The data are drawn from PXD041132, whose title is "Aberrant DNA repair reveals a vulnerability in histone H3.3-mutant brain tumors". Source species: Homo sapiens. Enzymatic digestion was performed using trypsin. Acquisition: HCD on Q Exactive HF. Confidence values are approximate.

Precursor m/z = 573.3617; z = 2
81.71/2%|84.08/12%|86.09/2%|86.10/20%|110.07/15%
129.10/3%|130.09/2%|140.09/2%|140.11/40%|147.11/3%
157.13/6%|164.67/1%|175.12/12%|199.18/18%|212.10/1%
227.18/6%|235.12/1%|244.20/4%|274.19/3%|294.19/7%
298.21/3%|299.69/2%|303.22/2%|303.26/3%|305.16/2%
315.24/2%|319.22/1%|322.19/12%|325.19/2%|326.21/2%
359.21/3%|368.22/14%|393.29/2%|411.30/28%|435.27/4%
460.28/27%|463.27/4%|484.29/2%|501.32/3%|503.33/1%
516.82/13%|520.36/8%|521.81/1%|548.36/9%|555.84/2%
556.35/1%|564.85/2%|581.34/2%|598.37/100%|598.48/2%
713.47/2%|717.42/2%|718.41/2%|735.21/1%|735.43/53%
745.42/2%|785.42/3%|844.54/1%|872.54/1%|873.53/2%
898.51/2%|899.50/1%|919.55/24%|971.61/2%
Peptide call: LLK[Propionyl]HPNIVR
Estimated probability: 90%
Close rivals: none found
Monoisotopic mass: 1144.7081 Da
Mass error: +0.7 ppm
Backbone bonds with an ion: 7 of 8
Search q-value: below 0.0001
Precursor neutral mass: 1144.709 Da
Peak assignments:
86.10 → immonium L/I
110.07 → immonium H
175.12 → y1
199.18 → a2
212.10 → PN internal
227.18 → b2
235.12 → HP internal
274.19 → y2
294.19 → K[Propionyl]H-CO internal
298.21 → LK[Propionyl] internal
299.69 → y5++
322.19 → K[Propionyl]H internal
325.19 → PNI internal
368.22 → y6++
393.29 → b3-H2O
411.30 → b3
435.27 → LK[Propionyl]H internal
460.28 → y7++
484.29 → y4-NH3
501.32 → y4
516.82 → y8++
520.36 → a4
548.36 → b4
564.85 → precursor-NH3++
581.34 → y5-NH3
598.37 → y5
718.41 → y6-NH3
735.43 → y6
844.54 → a7
872.54 → b7
919.55 → y7
971.61 → b8